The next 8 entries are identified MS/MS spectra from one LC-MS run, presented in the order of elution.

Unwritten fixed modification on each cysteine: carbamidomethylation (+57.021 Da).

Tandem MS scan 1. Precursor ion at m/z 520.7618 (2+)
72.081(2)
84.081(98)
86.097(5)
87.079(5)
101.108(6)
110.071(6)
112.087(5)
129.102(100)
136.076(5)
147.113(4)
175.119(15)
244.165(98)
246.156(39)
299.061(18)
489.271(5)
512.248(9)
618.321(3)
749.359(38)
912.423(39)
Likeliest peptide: KYMENVTR - confident, 99%
Error: -2.9 ppm | From protein: Protein HflK (hflK, Q88DD5) | Protein positions: 135-142 | Organism: Pseudomonas putida
Fragment assignments: 175.119 (y1); 618.321 (y5); 749.359 (y6); 912.423 (y7); 101.108 (a1); 512.248 (precursor-NH3^2); 72.081 (imm V); 84.081 (imm K-NH3); 112.087 (imm R-NH3); 136.076 (imm Y)

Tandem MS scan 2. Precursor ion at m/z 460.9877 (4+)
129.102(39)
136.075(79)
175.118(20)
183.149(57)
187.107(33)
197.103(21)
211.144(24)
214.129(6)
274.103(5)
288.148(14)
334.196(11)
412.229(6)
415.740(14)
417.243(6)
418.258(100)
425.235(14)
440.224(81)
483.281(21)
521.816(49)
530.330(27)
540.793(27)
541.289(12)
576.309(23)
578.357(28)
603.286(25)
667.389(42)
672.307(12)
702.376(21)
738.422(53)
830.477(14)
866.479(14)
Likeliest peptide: GRPEYSADVQAHLLER - confident, 99%
Error: -0.6 ppm | From protein: 2-oxoglutarate dehydrogenase E1 component (sucA, Q88FA9) | Protein positions: 197-212 | Organism: Pseudomonas putida
Fragment assignments: 175.118 (y1); 417.243 (y3); 530.330 (y4); 667.389 (y5); 334.196 (y5^2); 738.422 (y6); 866.479 (y7); 483.281 (y8^2); 540.793 (y9^2); 576.309 (y10^2); 214.129 (b2); 440.224 (b4); 603.286 (b5); 425.235 (y7-NH3^2); 197.103 (b2-NH3); 672.307 (b6-H2O); 412.229 (a4); 274.103 (internal-SAD); 136.075 (imm Y)

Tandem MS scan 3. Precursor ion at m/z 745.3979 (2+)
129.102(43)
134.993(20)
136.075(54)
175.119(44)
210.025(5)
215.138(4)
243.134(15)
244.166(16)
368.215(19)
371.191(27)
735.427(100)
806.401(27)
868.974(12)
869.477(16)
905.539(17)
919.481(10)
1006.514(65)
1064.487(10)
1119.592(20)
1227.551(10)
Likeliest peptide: LEQLSINDTSITR - confident, 99%
Error: +1.9 ppm | From protein: Bacterial virulence domain-containing protein (PP_1201, Q88NK6) | Protein positions: 36-48 | Organism: Pseudomonas putida
Fragment assignments: 175.119 (y1); 806.401 (y7); 919.481 (y8); 1006.514 (y9); 1119.592 (y10); 243.134 (b2); 371.191 (b3); 215.138 (a2)

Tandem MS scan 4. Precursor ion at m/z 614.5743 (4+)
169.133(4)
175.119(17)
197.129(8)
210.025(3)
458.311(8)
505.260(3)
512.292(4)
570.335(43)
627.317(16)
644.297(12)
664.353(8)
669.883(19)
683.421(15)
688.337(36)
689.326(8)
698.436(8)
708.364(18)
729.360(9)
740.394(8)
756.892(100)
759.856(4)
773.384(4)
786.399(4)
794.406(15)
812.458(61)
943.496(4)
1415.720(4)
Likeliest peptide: RVLSNLEMPPSYSQLLDSLHR - fairly confident, 90%
Error: -0.3 ppm | From protein: Transcriptional regulator FleQ (fleQ, Q88ET0) | Protein positions: 100-120 | Organism: Pseudomonas putida
Fragment assignments: 175.119 (y1); 512.292 (y4); 627.317 (y5); 740.394 (y6); 1415.720 (y12); 708.364 (y12^2); 756.892 (y13^2); 570.335 (b5); 683.421 (b6); 812.458 (b7); 943.496 (b8); 729.360 (b13-NH3^2)

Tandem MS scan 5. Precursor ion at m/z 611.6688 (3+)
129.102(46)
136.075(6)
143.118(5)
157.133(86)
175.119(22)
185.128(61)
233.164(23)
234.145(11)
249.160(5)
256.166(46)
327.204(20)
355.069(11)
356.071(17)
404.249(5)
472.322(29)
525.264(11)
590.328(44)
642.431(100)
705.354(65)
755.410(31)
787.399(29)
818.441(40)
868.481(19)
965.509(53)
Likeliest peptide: VKDINGAGIFLDWGLSK - fairly confident, 90%
Error: +0.7 ppm | From protein: S1 motif domain-containing protein (PP_4563, Q88EA3) | Protein positions: 80-96 | Organism: Pseudomonas putida
Fragment assignments: 234.145 (y2); 404.249 (y4); 590.328 (y5); 705.354 (y6); 818.441 (y7); 965.509 (y8); 755.410 (b8); 868.481 (b9); 129.102 (y1-H2O)

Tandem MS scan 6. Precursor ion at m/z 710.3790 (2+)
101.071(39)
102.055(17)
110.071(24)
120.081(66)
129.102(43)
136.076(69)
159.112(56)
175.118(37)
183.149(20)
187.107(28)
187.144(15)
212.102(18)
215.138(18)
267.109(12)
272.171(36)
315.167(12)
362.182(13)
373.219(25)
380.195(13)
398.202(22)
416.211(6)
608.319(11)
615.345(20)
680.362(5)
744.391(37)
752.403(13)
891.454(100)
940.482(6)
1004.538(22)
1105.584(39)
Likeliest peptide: SVQTLFEELTPR - confident, 99%
Error: +2.0 ppm | From protein: Transcriptional regulator, LysR family (PP_5300, Q88C83) | Protein positions: 332-343 | Organism: Pseudomonas putida
Fragment assignments: 175.118 (y1); 272.171 (y2); 373.219 (y3); 615.345 (y5); 744.391 (y6); 891.454 (y7); 1004.538 (y8); 1105.584 (y9); 187.107 (b2); 315.167 (b3); 416.211 (b4); 608.319 (y10-H2O^2); 398.202 (b4-H2O); 159.112 (a2); 187.144 (internal-TL-CO); 215.138 (internal-TL); 101.071 (imm Q); 102.055 (imm E); 120.081 (imm F)

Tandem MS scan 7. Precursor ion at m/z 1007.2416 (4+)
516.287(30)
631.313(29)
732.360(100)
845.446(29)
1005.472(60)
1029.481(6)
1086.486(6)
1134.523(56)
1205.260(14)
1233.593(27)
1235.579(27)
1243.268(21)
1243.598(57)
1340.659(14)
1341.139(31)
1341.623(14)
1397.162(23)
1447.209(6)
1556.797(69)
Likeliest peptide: GAGLDGDAVQYHAVSYEGFAPHQVPLIVECLTDNINR - fairly confident, 90%
Error: -0.1 ppm | From protein: Probable transcriptional regulatory protein PP_2550 (PP_2550, Q88JU7) | Protein positions: 68-104 | Organism: Pseudomonas putida
Fragment assignments: 516.287 (y4); 631.313 (y5); 732.360 (y6); 845.446 (y7); 1005.472 (y8); 1134.523 (y9); 1233.593 (y10); 1556.797 (y13); 1243.268 (y33^3); 1235.579 (b24^2); 1340.659 (b26^2); 1397.162 (b27^2); 1029.481 (b11-H2O); 1243.598 (y33^3 isotope)

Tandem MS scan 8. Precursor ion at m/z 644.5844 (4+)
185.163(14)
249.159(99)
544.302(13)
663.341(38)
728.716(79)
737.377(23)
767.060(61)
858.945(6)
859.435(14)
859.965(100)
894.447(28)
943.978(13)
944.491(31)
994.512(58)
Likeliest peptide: LYDPVTVADKAAEDAMRELIQAR - fairly confident, 90%
Error: -1.0 ppm | From protein: Histidinol-phosphatase (PP_3157, Q88I44) | Protein positions: 43-65 | Organism: Pseudomonas putida
Fragment assignments: 544.302 (y9^2); 737.377 (y13^2); 858.945 (y15^2); 894.447 (y16^2); 943.978 (y17^2); 994.512 (y18^2); 663.341 (y18^3); 728.716 (y20^3); 767.060 (y21^3); 249.159 (a2)

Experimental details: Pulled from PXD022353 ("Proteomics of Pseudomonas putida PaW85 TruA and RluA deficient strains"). Sample: Pseudomonas putida KT2440. Experimental condition: strain: PaW85 (KT2440 isogenic); material: whole cells; genotype: rluA deletion; medium: M9 glucose + casamino acids; time: mid-log phase. Digestion was done with trypsin. MS used: LTQ Orbitrap XL.